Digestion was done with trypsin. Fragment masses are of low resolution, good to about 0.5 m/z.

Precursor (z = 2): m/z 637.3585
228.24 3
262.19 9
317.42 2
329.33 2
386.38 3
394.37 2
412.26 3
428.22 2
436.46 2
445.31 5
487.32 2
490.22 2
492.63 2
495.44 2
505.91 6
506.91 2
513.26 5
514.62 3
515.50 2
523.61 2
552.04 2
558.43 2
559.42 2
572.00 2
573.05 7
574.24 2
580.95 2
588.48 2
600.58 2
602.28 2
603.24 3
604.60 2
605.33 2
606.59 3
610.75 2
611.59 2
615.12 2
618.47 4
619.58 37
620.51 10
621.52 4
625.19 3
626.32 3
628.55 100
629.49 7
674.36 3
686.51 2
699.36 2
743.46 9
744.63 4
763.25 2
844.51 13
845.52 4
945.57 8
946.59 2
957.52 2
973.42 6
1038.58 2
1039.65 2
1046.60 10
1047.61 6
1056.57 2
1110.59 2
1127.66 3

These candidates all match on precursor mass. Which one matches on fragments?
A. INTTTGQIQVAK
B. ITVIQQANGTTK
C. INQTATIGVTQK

Option A: INTTTGQIQVAK. b and y ion matches: 16 for A, 2 for B and 6 for C.

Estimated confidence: 99%
Peak labels: [(628.55, "precursor-18^2"), (844.51, "y8"), (1046.60, "y10"), (743.46, "y7"), (945.57, "y9"), (1047.61, "y10+i"), (513.26, "b5-18"), (445.31, "y4"), (845.52, "y8+i"), (744.63, "y7+i"), (1127.66, "b11"), (412.26, "b4-18"), (228.24, "b2"), (558.43, "y5"), (1056.57, "b10"), (686.51, "y6"), (580.95, "y11^2"), (699.36, "b7-17"), (946.59, "y9+i"), (957.52, "b9")]